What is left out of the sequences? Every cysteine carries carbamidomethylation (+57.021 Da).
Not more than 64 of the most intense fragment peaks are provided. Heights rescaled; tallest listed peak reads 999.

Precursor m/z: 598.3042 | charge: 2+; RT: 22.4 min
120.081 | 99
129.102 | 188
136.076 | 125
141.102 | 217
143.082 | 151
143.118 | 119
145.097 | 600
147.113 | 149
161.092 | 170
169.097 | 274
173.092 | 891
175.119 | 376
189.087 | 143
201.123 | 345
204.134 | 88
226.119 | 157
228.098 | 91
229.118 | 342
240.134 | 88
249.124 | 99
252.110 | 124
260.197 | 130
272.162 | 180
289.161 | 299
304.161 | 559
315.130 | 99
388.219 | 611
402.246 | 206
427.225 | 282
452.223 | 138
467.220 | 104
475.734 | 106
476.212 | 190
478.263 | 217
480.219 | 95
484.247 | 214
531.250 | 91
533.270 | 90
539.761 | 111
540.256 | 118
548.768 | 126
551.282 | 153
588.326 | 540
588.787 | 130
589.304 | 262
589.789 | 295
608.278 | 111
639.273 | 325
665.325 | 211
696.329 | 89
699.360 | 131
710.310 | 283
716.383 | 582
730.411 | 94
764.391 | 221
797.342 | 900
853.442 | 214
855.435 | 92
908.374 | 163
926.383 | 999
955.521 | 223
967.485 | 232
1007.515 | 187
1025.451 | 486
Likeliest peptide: STGSVVNYPSGK
Confidence: fairly confident, 90%
PTMs: none
Molecular formula: C51H82N14O19
Monoisotopic mass: 1194.5881 Da
Error: +4.8 ppm
Share of listed intensity explained: 18%
Cleavages seen: 7 of 11
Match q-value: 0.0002
Marked peaks: y1-H2O+ = 129.102, Imm-Y = 136.076, y1+ = 147.113, a2+ = 161.092, b2+ = 189.087, y2+ = 204.134, b3-H2O+ = 228.098, b4-H2O+ = 315.130, y4+ = 388.219, y5-H2O+ = 533.270, y5+ = 551.282, prec-NH3++ = 589.789, y6+ = 665.325, y7+ = 764.391, y10+ = 1007.515

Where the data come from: Recorded for this sample: organism: Metallosphaera javensis; material: whole cells; treatment: none (host monoculture). Protease: trypsin. The spectra come from Orbitrap Exploris 480, and fragmentation was by HCD.